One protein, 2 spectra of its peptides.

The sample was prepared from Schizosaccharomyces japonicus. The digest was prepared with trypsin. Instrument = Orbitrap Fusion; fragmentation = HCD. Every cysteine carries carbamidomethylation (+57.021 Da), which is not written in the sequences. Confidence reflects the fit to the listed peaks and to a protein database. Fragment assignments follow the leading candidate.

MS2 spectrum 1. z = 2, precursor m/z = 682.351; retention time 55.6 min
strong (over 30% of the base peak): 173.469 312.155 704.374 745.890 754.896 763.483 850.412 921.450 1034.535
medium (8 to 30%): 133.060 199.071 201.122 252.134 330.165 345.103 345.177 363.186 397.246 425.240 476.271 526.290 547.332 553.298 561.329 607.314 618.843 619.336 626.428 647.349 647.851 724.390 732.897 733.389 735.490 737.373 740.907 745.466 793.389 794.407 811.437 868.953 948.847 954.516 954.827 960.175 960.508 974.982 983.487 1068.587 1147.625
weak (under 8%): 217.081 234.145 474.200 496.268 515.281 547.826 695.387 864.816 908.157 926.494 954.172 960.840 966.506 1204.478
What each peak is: {"234.145": "y2", "363.186": "y3", "476.271": "y4", "607.314": "y5", "793.389": "y6", "850.412": "y7", "921.450": "y8", "1034.535": "y9", "1147.625": "y10", "217.081": "b2", "330.165": "b3", "345.177": "y3-H2O", "199.071": "b2-H2O", "312.155": "b3-H2O", "425.240": "b4-H2O", "553.298": "b6-H2O"}
Proposed peptide: ESLLAGWMIESK, 99%

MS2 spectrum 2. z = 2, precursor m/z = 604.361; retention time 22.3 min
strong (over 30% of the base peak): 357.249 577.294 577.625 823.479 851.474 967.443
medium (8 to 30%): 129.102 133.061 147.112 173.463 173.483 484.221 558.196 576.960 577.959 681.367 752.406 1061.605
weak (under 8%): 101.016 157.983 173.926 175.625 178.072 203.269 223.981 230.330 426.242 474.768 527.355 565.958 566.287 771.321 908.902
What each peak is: {"147.112": "y1", "357.249": "y3", "527.355": "y5", "681.367": "b6", "752.406": "b7", "851.474": "b8", "426.242": "b8(2+)", "474.768": "b9(2+)", "1061.605": "b10", "129.102": "y1-H2O", "823.479": "a8"}
Proposed peptide: RPAQVEAVPLK, 98%

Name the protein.
Fe-S cluster assembly protein dre2 (dre2, B6JVP0).

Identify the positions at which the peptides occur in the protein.
ESLLAGWMIESK (107-118), RPAQVEAVPLK (125-135).

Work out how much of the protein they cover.
Coverage 7% (23/309 residues).